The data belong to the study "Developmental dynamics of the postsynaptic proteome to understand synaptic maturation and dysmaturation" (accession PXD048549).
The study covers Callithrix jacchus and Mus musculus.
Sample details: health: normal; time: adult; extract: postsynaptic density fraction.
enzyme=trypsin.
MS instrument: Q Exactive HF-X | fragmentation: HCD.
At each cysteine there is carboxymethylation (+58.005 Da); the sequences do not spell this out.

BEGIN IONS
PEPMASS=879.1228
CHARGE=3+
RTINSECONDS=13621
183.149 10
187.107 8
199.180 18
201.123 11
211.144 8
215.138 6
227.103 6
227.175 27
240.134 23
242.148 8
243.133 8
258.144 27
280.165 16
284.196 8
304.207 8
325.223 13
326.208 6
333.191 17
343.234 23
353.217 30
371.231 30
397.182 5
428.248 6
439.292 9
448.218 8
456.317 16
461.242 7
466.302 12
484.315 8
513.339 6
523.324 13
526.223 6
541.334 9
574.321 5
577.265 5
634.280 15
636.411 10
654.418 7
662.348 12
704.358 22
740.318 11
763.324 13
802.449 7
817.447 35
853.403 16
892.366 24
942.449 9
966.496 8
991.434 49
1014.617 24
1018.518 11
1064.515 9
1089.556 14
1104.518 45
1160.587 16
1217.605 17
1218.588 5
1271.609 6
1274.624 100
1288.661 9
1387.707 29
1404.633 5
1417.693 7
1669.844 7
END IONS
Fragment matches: [(966.496, "y9"), (704.358, "b6"), (817.447, "b7 +L"), (1669.844, "b15"), (187.107, "y2-H2O"), (227.103, "b2-NH3")]
Putative peptide: DKAEFILPNGQEVDLPISYLTSVS
Confidence: weak
Also possible: none close
Measured neutral mass: 2634.347 Da